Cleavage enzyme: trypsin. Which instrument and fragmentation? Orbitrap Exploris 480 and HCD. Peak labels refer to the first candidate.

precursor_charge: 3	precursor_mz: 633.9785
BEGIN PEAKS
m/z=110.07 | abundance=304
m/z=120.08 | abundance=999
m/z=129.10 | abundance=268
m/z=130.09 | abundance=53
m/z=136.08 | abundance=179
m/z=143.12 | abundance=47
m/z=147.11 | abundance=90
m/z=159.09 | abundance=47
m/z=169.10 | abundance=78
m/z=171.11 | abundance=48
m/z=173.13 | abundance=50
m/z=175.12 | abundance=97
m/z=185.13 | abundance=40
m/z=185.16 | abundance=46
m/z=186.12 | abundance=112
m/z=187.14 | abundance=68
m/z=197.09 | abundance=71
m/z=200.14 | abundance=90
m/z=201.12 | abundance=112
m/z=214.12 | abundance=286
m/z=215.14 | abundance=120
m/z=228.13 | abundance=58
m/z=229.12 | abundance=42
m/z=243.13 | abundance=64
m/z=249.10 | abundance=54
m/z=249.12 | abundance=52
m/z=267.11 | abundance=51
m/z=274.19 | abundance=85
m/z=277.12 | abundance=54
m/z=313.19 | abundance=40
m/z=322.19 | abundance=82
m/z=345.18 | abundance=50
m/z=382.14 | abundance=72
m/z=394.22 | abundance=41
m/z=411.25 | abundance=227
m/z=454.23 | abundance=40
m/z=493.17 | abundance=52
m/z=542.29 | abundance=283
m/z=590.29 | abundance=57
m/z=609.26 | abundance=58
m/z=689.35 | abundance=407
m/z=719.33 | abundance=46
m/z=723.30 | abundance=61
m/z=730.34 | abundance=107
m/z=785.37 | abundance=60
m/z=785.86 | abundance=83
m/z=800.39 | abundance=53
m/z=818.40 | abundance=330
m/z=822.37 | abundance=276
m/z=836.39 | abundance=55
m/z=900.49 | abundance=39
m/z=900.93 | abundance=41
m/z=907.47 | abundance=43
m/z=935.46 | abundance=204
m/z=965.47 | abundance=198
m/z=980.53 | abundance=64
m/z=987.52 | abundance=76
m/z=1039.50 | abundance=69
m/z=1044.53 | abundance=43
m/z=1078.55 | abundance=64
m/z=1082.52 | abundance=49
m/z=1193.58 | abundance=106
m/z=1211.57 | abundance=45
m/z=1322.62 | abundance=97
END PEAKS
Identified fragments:
274.19 y2
411.25 y3
542.29 y4
689.35 y5
345.18 y5^2
818.40 y6
965.47 y7
1078.55 y8
1193.58 y9
1322.62 y10
730.34 y11^2
900.93 y14^2
214.12 b2
313.19 b3
822.37 b7
935.46 b8
1082.52 b9
1211.57 b10
394.22 y3-17
800.39 y6-18
785.37 y12-18^2
785.86 y12-17^2
197.09 b2-17
186.12 a2
907.47 a8
200.14 internal VQ-28
201.12 internal DI-28
228.13 internal VQ
229.12 internal DI
249.10 internal HE-18
249.12 internal FE-28
267.11 internal HE
277.12 internal FE
382.14 internal HED
110.07 H immonium
120.08 F immonium
Peptide candidates:
  VNVQHEDIFEFMHRV, probability 0.99
Precursor mass error: +2.1 ppm | Share of listed intensity explained: 72% | Neutral mass: 1898.914 Da